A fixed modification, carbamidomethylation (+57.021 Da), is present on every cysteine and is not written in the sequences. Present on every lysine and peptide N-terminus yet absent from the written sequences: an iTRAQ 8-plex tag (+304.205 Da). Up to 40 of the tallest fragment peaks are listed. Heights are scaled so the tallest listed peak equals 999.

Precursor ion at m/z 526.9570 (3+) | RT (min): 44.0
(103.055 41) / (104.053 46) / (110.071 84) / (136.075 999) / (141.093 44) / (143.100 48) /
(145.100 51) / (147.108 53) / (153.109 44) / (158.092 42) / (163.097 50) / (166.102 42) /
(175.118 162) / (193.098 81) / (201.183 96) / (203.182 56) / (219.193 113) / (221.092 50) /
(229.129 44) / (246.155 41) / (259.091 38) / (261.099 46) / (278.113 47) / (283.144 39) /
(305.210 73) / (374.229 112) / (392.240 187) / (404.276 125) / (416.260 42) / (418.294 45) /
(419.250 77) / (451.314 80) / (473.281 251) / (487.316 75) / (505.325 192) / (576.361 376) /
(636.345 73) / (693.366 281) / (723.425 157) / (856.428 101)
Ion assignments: Y immonium = 136.075, y1-NH3 = 158.092, y1 = 175.118, YG-CO internal = 193.098, YG internal = 221.092, y2-NH3 = 229.129, y2 = 246.155, GYG internal = 278.113, whole tag = 305.210, b1 = 392.240, y4 = 416.260, y5 = 473.281, b2-H2O = 487.316, b2 = 505.325, b3 = 576.361, y6 = 636.345, y7 = 693.366, b4 = 723.425, y8 = 856.428
Leading candidate: SIAFYGYGAVAR
Confidence: very strong
Could also be: none found
Modifications: only the fixed ones
Precursor mass error: -1.1 ppm
Bonds covered: 10 of 11
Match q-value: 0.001
Order not fixed by the main ion series: A9-V10

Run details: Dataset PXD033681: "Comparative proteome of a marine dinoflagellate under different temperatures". Sample: Prorocentrum donghaiense. The sample: material: cells; medium: K medium in filtered seawater (30 psu); itraq mix: 19, 22, 25 and 28 °C, two biological replicates each. Protein cleavage by trypsin. MS2 spectra: HCD, acquired on Q Exactive.